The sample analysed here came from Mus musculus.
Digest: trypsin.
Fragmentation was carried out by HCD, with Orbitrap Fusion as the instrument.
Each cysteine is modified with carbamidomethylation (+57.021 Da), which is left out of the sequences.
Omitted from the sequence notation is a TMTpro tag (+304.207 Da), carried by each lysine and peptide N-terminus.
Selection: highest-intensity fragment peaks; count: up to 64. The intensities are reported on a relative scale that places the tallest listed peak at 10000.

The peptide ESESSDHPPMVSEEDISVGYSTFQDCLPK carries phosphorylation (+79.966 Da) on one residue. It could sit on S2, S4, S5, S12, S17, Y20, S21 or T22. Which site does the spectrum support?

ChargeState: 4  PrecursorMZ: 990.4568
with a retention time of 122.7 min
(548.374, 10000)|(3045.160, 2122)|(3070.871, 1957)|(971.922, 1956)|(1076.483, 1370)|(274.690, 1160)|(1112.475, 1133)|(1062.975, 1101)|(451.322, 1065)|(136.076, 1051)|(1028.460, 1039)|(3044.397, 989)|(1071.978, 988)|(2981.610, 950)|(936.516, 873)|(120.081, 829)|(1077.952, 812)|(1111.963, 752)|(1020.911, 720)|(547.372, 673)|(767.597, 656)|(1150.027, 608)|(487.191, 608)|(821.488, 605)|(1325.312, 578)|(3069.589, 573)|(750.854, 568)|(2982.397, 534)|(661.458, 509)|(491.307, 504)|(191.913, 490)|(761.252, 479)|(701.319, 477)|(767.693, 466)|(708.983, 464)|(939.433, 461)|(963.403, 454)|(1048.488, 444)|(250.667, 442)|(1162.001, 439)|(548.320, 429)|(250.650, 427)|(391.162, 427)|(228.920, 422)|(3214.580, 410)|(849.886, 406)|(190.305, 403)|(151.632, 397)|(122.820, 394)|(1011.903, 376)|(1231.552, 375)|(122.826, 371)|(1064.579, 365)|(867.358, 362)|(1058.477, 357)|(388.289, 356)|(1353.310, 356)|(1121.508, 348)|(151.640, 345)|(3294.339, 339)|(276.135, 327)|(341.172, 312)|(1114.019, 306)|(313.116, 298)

The signal assigned to b14 2+ at 963.403 and b15 2+ at 1020.911 is compatible with S12 and not with S17. The signal assigned to b10 2+ at 701.319, b11 2+ at 750.854 and b7 at 1076.483 is compatible with S12 and not with S5. The assignment to S12 agrees with b10 2+ at 701.319, b11 2+ at 750.854 and b7 at 1076.483, while the assignment to S4 does not. site: S12 | peptide: ESESSDHPPMVS[Phospho]EEDISVGYSTFQDCLPK.

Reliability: 99%
Marked peaks:
  548.37 y2
  971.92 b15-H3PO4 2+
  1076.48 b7
  274.69 y2 2+
  451.32 y1
  136.08 Y immonium
  1028.46 b16-H3PO4 2+
  1071.98 b17-H3PO4 2+
  936.52 y5
  120.08 F immonium
  1111.96 b17-H2O 2+
  1020.91 b15 2+
  1150.03 b19-H3PO4 2+
  821.49 y4
  750.85 b11 2+
  661.46 y3
  701.32 b10 2+
  939.43 b6
  963.40 b14 2+
  1048.49 a7
  391.16 internal FQD
  849.89 b13-H3PO4 2+
  1011.90 b15-H2O 2+
  1231.55 b20-H3PO4 2+
  1064.58 y6
  1058.48 b7-H2O
  1121.51 b18-H3PO4 2+
  276.14 internal FQ